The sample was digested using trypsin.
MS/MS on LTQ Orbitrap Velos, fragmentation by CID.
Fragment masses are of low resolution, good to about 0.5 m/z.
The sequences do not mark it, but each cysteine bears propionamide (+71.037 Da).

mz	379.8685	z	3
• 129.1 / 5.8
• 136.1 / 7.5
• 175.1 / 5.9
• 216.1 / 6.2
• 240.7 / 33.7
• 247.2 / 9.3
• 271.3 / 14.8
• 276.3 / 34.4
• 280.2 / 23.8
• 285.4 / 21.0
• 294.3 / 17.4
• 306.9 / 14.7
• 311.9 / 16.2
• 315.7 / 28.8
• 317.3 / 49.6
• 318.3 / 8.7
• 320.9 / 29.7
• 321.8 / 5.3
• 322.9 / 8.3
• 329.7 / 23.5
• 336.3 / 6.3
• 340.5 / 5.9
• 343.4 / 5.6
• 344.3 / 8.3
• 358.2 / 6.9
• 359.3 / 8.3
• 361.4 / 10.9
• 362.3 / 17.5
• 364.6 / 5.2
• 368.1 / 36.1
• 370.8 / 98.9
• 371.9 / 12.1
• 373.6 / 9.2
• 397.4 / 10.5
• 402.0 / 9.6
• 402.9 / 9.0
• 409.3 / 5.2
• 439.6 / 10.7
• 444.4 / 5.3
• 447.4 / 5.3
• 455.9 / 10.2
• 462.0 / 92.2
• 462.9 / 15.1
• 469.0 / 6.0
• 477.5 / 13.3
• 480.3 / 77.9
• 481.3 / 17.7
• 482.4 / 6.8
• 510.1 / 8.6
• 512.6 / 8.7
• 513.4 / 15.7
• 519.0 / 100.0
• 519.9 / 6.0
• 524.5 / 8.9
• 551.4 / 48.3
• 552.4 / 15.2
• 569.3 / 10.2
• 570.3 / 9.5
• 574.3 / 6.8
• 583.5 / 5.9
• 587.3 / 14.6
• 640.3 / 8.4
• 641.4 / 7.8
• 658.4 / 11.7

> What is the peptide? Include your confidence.
TNKDGAAYGLK
Match confidence: 99%

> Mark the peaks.
* 129.1 = y1-H2O
* 136.1 = immonium Y
* 216.1 = b2
* 240.7 = y4++
* 276.3 = y5++
* 294.3 = b6++
* 311.9 = y6++
* 317.3 = y3
* 329.7 = b7++
* 344.3 = b3
* 462.0 = y9++
* 480.3 = y4
* 481.3 = y4 isotope
* 519.0 = y10++
* 551.4 = y5
* 552.4 = y5 isotope
* 587.3 = b6
* 658.4 = b7

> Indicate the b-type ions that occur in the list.
b2, b3, b6 and b7.